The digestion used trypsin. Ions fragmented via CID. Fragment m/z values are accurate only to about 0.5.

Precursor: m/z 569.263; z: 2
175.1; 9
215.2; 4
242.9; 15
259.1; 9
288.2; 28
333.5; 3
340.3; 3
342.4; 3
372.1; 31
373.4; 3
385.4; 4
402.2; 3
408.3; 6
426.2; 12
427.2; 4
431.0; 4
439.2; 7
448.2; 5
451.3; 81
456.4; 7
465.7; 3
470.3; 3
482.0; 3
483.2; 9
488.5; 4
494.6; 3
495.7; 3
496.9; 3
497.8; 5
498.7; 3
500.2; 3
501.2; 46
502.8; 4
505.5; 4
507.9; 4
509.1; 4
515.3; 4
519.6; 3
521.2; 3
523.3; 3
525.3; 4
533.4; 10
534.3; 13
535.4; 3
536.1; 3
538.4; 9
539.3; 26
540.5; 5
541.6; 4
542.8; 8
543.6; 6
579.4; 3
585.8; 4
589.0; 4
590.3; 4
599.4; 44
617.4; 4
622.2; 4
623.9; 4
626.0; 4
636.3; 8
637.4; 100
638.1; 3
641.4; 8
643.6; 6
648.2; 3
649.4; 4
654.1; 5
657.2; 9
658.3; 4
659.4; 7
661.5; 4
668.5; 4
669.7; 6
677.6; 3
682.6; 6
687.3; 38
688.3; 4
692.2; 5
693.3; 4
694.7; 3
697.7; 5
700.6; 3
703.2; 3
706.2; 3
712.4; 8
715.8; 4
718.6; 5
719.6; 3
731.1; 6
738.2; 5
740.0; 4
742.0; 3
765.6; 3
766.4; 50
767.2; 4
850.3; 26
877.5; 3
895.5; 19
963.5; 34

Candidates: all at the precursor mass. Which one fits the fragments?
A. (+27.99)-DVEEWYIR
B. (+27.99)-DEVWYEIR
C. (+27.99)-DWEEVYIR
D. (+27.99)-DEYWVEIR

(+27.99)-DVEEWYIR, option A. Matches (b and y ions) = 14 for A, 7 for B, 8 for C and 7 for D.

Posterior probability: 90%
Explained peaks: 175.1 = y(1) | 215.2 = a(2) | 242.9 = b(2) | 288.2 = y(2) | 372.1 = b(3) | 451.3 = y(3) | 483.2 = b(4)-H2O | 501.2 = b(4) | 637.4 = y(4) | 687.3 = b(5) | 688.3 = b(5) M+1 | 766.4 = y(5) | 850.3 = b(6) | 895.5 = y(6) | 963.5 = b(7)